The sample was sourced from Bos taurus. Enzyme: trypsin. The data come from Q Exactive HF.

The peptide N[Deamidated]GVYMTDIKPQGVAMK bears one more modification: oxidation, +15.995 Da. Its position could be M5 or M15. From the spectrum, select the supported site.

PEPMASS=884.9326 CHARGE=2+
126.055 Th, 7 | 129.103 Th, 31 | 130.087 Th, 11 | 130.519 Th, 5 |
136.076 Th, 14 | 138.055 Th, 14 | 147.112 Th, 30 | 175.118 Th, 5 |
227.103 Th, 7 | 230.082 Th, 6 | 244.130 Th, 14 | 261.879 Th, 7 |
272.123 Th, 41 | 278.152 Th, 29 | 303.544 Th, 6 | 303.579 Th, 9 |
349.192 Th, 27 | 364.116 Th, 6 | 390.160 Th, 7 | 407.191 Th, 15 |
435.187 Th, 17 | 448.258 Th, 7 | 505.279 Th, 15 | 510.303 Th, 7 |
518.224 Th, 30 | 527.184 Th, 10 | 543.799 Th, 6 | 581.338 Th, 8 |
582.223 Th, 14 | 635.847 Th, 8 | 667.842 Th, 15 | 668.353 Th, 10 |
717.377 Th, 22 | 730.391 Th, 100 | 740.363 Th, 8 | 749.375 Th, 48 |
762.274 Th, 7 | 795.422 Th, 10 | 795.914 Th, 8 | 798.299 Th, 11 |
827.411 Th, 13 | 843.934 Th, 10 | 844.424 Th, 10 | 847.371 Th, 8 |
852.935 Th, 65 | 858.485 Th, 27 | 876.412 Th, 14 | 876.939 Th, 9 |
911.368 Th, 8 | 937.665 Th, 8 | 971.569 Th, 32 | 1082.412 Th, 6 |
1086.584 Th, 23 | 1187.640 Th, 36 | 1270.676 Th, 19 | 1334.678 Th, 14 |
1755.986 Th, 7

The modification is located at M5, i.e. N[Deamidated]GVYM[Oxidation]TDIKPQGVAMK. Supporting ion data: y7 at 730.391, y9 at 971.569 and y11 at 1187.640. Fit: M5, not M15.

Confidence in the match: 99%
What each peak is: 730.391 y7 | 852.935 parent-CH4SO^2 | 749.375 y13^2 | 272.123 b3 | 1187.640 y11 | 971.569 y9 | 129.103 y1-H2O | 147.112 y1 | 518.224 b5-CH4SO | 278.152 y2 | 858.485 y8 | 349.192 y3 | 1086.584 y10 | 717.377 y13-CH4SO^2 | 1270.676 y12-CH4SO | 435.187 b4 | 505.279 y5 | 667.842 y12^2 | 407.191 a4 | 1334.678 y12 | 244.130 a3 | 136.076 imm Y | 876.412 parent-NH3^2 | 582.223 b5 | 827.411 y15^2 | 130.087 y1-NH3 | 798.299 b7 | 527.184 int. YM[Oxidation]TD | 795.422 y15-CH4SO^2 | 740.363 y13-H2O^2 | 635.847 y12-CH4SO^2 | 448.258 y4 | 543.799 y10^2 | 364.116 int. M[Oxidation]TD